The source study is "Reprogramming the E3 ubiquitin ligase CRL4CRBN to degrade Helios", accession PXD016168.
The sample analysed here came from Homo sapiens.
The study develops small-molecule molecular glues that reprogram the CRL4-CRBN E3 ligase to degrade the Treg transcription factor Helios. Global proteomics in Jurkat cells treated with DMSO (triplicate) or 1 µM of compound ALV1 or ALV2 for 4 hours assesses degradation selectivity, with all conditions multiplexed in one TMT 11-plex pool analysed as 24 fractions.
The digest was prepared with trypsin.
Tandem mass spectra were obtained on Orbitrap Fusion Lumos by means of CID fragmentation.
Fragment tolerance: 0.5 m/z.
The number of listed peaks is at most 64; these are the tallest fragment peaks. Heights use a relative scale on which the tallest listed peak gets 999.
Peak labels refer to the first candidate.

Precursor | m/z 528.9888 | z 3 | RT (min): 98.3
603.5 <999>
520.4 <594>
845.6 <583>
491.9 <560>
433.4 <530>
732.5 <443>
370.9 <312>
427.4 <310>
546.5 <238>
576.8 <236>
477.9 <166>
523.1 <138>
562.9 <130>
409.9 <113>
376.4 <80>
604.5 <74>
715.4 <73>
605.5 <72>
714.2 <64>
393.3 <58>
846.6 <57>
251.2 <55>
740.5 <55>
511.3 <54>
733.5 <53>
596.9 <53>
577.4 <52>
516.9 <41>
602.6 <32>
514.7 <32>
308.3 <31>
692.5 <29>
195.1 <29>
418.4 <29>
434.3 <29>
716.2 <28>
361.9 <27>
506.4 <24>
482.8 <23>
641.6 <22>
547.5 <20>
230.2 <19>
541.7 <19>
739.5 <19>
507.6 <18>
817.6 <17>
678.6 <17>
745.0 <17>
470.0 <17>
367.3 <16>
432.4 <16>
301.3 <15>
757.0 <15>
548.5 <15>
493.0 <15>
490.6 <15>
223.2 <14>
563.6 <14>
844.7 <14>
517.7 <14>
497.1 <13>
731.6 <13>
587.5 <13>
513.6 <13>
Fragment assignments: 603.5 -> y4 or b3; 520.4 -> b7²⁺; 845.6 -> b5; 491.9 -> y7²⁺ or b6²⁺; 433.4 -> y2; 732.5 -> b4; 370.9 -> y5²⁺; 427.4 -> y6²⁺; 546.5 -> y3; 576.8 -> b8²⁺; 523.1 -> prec-H2O³⁺; 376.4 -> y1; 393.3 -> b1; 846.6 -> b5 M+1; 740.5 -> y5; 733.5 -> b4 M+1; 434.3 -> y2 M+1; 547.5 -> y3 M+1
Hits: {"[+229.1629]-YPIELHGIGK[+229.1629]": 0.99}
Modifications: a TMT 6/10/11-plex tag on the N-terminus and a TMT 6/10/11-plex tag on K10
Chemical formula: C69[13C]8H123N15[15N]2O18
Calculated monoisotopic mass: 1583.9441 Da
Explained intensity: 77%
Backbone bonds with an ion: 6 of 9
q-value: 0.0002
From protein: Methyl-CpG-binding domain protein 4 (MBD4, O95243)
Position in protein: 530-539
Organism: Homo sapiens
Precursor neutral mass: 1583.945 Da
Stretches of unproven order: P2-E4, H6-G7